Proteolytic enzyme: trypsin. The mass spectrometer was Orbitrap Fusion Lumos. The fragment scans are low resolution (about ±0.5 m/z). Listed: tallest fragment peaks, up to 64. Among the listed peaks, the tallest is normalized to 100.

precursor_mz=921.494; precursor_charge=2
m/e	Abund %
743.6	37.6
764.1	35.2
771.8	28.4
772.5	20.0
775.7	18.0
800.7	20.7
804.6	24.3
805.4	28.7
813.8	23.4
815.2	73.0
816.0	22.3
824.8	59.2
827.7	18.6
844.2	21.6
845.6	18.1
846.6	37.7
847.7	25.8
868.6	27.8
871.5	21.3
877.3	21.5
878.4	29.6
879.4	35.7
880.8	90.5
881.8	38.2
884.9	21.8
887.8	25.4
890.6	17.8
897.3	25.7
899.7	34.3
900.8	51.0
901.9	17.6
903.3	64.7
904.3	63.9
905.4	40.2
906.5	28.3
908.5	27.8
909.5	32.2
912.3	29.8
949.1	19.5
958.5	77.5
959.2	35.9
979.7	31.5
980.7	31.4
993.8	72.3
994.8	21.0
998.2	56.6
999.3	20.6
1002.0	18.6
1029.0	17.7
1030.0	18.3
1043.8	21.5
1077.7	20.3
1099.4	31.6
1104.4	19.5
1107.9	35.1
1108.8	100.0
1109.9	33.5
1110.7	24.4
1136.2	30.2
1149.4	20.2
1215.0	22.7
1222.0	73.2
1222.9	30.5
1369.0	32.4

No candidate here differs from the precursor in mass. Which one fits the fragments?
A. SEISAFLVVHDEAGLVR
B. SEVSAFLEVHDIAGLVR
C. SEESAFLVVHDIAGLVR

B = SEVSAFLEVHDIAGLVR. Match counts for b and y ions: 3 for A, 11 for B and 8 for C.

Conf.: 99%
Peak labels: [(743.6, "y_7"), (764.1, "y_14++"), (813.8, "y_15++"), (845.6, "b_8-H2O"), (878.4, "y_16++"), (880.8, "y_8"), (881.8, "y_8 isotope"), (979.7, "y_9"), (1108.8, "y_10"), (1109.9, "y_10 isotope"), (1215.0, "b_11"), (1222.0, "y_11"), (1222.9, "y_11 isotope"), (1369.0, "y_12")]